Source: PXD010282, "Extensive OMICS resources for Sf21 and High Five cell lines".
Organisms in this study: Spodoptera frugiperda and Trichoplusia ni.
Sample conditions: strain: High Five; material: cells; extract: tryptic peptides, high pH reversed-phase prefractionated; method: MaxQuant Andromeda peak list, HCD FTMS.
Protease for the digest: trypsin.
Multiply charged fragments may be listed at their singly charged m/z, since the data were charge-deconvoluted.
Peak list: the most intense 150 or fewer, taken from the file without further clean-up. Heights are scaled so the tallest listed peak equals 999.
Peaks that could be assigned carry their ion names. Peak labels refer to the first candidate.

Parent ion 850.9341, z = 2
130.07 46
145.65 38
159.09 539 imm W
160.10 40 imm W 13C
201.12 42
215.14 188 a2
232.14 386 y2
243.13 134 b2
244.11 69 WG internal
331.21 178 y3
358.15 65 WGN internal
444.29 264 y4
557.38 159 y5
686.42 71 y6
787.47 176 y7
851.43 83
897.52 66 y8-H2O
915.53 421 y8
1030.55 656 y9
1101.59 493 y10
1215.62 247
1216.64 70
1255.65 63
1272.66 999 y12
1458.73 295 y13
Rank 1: LEWGNADQTEILVGR [0.99]
Modifications: none; Precursor error: +0.4 ppm; Explained intensity: 90%; Cleavages seen: 11 of 14; Protein: WD repeat-containing protein 74-like (LOC113507915, A0A7E5X0H2); Protein positions: 55-69; Observed mass: 1699.854 Da